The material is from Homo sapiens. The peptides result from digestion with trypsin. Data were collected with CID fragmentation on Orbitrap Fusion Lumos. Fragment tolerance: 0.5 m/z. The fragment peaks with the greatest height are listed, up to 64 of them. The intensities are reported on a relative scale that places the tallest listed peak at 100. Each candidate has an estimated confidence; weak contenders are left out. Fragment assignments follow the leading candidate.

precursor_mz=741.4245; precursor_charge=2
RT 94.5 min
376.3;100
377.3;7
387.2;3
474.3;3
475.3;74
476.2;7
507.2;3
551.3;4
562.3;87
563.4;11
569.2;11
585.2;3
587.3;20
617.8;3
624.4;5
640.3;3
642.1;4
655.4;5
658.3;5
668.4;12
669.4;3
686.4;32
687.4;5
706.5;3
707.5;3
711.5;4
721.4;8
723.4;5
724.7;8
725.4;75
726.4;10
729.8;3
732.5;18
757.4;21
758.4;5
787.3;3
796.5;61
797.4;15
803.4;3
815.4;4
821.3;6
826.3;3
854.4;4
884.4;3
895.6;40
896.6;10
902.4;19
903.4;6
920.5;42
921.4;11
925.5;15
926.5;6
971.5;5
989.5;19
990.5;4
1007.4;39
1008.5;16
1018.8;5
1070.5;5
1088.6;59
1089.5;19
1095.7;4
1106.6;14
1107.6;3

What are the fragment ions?
- 376.3: y1
- 377.3: y1 isotope
- 387.2: b4
- 474.3: b5
- 475.3: y2
- 476.2: y2 isotope
- 562.3: y3
- 563.4: y3 isotope
- 569.2: b6-H2O
- 587.3: b6
- 655.4: y10++
- 658.3: a7
- 668.4: b7-H2O
- 669.4: b7-H2O isotope
- 686.4: b7
- 687.4: b7 isotope
- 725.4: y4
- 726.4: y4 isotope
- 732.5: precursor-H2O++
- 757.4: b8
- 758.4: b8 isotope
- 796.5: y5
- 797.4: y5 isotope
- 895.6: y6
- 896.6: y6 isotope
- 902.4: b9-H2O
- 903.4: b9-H2O isotope
- 920.5: b9
- 921.4: b9 isotope
- 989.5: b10-H2O
- 990.5: b10-H2O isotope
- 1007.4: b10
- 1008.5: b10 isotope
- 1088.6: b11-H2O
- 1089.5: b11-H2O isotope
- 1095.7: y8
- 1106.6: b11
- 1107.6: b11 isotope

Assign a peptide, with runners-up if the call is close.
TAVDSLVAYSVK[TMT6plex] (prob. 99%)